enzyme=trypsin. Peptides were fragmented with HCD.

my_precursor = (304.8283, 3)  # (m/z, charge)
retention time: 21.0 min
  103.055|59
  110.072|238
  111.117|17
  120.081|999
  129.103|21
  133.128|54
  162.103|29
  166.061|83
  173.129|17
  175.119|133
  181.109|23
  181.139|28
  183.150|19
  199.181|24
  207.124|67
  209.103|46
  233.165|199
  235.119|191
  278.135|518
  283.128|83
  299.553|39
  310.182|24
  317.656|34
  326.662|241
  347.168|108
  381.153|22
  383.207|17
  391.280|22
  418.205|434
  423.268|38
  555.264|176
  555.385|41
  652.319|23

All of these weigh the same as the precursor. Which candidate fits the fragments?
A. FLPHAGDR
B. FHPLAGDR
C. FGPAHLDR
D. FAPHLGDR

The answer is A. How many b and y ions does each candidate match? 8 for A, 4 for B, 2 for C and 3 for D.

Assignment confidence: 99%
Peaks accounted for:
120.081,imm(F)
278.135,y(5)^2+
418.205,y(4)
326.662,y(6)^2+
110.072,imm(H)
233.165,a(2)
235.119,internal PH
555.264,y(5)
175.119,y(1)
347.168,y(3)
207.124,internal PH-CO
209.103,internal HA
317.656,y(6)-H2O^2+
181.109,internal HA-CO
652.319,y(6)
381.153,internal HAGD
383.207,y(7)^2+